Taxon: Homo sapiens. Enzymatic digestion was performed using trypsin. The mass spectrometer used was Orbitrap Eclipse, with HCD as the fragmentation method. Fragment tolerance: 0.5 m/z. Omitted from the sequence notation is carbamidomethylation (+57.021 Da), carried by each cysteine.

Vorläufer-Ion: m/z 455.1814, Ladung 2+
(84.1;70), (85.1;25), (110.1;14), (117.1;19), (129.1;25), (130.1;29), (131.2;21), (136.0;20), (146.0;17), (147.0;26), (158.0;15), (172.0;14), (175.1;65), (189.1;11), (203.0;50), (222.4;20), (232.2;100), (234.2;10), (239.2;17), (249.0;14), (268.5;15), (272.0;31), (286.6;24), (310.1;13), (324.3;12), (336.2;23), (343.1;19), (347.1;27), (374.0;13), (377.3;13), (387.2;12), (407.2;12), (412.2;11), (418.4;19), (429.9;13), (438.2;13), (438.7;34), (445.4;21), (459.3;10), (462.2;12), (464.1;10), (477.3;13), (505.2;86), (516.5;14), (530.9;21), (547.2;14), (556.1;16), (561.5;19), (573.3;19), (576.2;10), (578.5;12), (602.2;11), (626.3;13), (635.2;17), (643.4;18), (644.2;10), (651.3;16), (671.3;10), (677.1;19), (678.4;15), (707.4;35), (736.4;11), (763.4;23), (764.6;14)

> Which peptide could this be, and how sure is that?
DSSDSADGR (confidence 99%)

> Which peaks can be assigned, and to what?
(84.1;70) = unassigned, (85.1;25) = unassigned, (110.1;14) = unassigned, (117.1;19) = unassigned, (129.1;25) = unassigned, (130.1;29) = unassigned, (131.2;21) = unassigned, (136.0;20) = unassigned, (146.0;17) = unassigned, (147.0;26) = unassigned, (158.0;15) = y1-NH3, (172.0;14) = unassigned, (175.1;65) = y1 or a2, (189.1;11) = unassigned, (203.0;50) = b2, (222.4;20) = unassigned, (232.2;100) = y2, (234.2;10) = unassigned, (239.2;17) = unassigned, (249.0;14) = unassigned, (268.5;15) = unassigned, (272.0;31) = b3-H2O, (286.6;24) = unassigned, (310.1;13) = unassigned, (324.3;12) = unassigned, (336.2;23) = unassigned, (343.1;19) = unassigned, (347.1;27) = y3, (374.0;13) = unassigned, (377.3;13) = unassigned, (387.2;12) = unassigned, (407.2;12) = unassigned, (412.2;11) = unassigned, (418.4;19) = unassigned, (429.9;13) = unassigned, (438.2;13) = unassigned, (438.7;34) = unassigned, (445.4;21) = unassigned, (459.3;10) = unassigned, (462.2;12) = unassigned, (464.1;10) = unassigned, (477.3;13) = unassigned, (505.2;86) = y5, (516.5;14) = unassigned, (530.9;21) = unassigned, (547.2;14) = unassigned, (556.1;16) = unassigned, (561.5;19) = unassigned, (573.3;19) = unassigned, (576.2;10) = unassigned, (578.5;12) = unassigned, (602.2;11) = y6-H2O, (626.3;13) = unassigned, (635.2;17) = unassigned, (643.4;18) = unassigned, (644.2;10) = unassigned, (651.3;16) = unassigned, (671.3;10) = unassigned, (677.1;19) = unassigned, (678.4;15) = unassigned, (707.4;35) = y7, (736.4;11) = unassigned, (763.4;23) = unassigned, (764.6;14) = unassigned

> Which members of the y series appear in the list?
y2, y3, y5 and y7.

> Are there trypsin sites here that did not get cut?
No site was missed.